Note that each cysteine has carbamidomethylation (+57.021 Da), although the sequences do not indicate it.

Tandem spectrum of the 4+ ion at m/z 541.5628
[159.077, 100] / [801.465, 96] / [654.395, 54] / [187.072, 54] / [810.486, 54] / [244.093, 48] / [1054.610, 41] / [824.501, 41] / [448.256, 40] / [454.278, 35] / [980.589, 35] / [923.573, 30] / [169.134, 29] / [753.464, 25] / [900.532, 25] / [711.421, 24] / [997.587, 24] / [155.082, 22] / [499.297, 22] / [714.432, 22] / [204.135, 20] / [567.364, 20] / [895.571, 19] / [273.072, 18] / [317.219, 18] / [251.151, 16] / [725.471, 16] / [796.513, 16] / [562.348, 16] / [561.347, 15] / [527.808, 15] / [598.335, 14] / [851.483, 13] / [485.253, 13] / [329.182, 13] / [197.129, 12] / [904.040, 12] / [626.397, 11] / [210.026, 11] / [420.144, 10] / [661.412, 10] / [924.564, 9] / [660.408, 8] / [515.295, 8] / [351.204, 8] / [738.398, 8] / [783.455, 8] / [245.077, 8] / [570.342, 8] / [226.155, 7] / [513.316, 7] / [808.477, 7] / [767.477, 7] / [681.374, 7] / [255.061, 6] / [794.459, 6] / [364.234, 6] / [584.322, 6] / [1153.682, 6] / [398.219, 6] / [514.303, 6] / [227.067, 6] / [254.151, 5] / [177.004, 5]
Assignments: 155.082 is int(GP); 159.077 is a2+; 169.134 is int(PV-CO); 187.072 is b2+; 197.129 is int(PV); 204.135 is y2+; 244.093 is b3+; 251.151 is int(LH); 254.151 is int(VGP); 317.219 is y3+; 329.182 is int(AGIS); 364.234 is int(LHL); 398.219 is int(FLH); 454.278 is y4+; 485.253 is int(SFLH); 499.297 is y9++; 527.808 is y10++; 567.364 is y5+; 681.374 is int(PVSFLH); 714.432 is y6+; 783.455 is y7-H2O+; 801.465 is y7+; 900.532 is y8+; 904.040 is y17++; 997.587 is y9+; 1054.610 is y10+; 1153.682 is y11+
Ranking:
* DAGISTRPVLVGPVSFLHLGK [almost certain]
Elemental formula: C99H163N27O27
Precursor error: +0.4 ppm
Backbone bonds with an ion: 13 of 20
Source protein: 5-methyltetrahydropteroyltriglutamate--homocysteine S-methyltransferase (FG10825.1, I1S241)
Protein's organism: Gibberella zeae
Neutral mass: 2162.222 Da

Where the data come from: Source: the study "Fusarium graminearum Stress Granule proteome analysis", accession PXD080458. Species: Fusarium graminearum. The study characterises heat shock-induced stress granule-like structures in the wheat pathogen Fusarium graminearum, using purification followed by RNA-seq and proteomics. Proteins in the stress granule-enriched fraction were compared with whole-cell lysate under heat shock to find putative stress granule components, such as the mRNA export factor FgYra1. Recorded for this sample: extract: stress granule-enriched fraction. enzyme=trypsin. Spectra from Q Exactive.